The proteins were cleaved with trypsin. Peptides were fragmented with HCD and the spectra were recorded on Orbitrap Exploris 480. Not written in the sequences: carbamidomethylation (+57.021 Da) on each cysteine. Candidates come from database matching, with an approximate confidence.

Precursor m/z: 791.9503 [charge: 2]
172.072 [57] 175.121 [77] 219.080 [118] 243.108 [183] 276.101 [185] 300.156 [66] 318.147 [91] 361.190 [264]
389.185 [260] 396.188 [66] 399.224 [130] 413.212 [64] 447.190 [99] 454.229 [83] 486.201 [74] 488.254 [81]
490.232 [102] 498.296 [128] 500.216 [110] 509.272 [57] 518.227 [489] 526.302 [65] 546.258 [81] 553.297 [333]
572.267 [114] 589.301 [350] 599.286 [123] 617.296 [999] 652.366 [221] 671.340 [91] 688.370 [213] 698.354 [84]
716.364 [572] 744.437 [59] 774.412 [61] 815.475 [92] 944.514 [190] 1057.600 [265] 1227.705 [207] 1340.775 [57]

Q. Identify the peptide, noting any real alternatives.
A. NGALGIIEATAATRPK, probability 0.99

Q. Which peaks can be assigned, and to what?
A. b2 172.072, b3 243.108, b5-NH3 396.188, b5 413.212, b6-NH3 509.272, b6 526.302, y7 744.437, y8 815.475, y9 944.514, y10 1057.600, y12 1227.705, y13 1340.775